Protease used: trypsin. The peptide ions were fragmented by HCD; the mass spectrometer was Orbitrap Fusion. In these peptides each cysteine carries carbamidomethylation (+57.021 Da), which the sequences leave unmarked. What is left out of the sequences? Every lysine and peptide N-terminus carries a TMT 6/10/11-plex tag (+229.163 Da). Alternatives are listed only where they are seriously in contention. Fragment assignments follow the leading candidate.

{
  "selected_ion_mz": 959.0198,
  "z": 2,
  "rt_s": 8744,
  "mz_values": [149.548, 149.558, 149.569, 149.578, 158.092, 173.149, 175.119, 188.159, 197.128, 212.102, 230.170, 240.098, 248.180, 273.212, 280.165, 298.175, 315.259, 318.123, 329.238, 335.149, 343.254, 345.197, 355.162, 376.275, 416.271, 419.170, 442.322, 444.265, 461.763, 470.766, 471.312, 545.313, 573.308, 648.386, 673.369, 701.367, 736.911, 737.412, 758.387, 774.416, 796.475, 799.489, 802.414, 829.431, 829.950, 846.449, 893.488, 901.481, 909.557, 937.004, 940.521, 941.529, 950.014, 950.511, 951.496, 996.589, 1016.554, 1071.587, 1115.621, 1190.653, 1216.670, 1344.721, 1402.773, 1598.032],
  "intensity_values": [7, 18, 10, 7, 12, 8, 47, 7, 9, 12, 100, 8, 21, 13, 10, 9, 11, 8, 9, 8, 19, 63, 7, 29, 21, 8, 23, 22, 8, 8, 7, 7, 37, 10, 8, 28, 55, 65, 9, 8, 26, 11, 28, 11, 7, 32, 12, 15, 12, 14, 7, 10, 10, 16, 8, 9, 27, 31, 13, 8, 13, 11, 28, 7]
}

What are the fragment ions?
{"175.119": "y1 +R", "335.149": "y2 +C", "846.449": "y7", "1016.554": "y9 +GL", "1115.621": "y10 +V", "1216.670": "y11 +T", "1344.721": "y12 +Q", "345.197": "b1 +D", "444.265": "b2 +V", "573.308": "b3 +E", "701.367": "b4 +Q", "802.414": "b5 +T", "901.481": "b6 +V", "1071.587": "b8 +GL", "158.092": "y1-NH3", "318.123": "y2-NH3", "419.170": "y3-NH3", "941.529": "y8-H2O", "416.271": "a2", "545.313": "a3", "673.369": "a4", "774.416": "a5", "950.014": "precursor-H2O++", "950.511": "precursor-NH3++", "197.128": "int PV", "280.165": "int PVT-H2O", "298.175": "int PVT", "230.170": "intact tag"}

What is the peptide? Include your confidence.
{"DVEQTVGLPVTLTCR": 0.99}

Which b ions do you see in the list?
b1, b2, b3, b4, b5, b6 and b8.

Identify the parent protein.
Titin (A0A480SN35), residues 1650 to 1664; it is shared, with other genes numbering 4.

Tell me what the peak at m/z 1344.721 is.
The peak at m/z 1344.721 comes from y12, that is, the last 12 residues (QTVGLPVTLTCR), charge 1+.

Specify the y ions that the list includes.
y1, y2, y7, y9, y10, y11 and y12.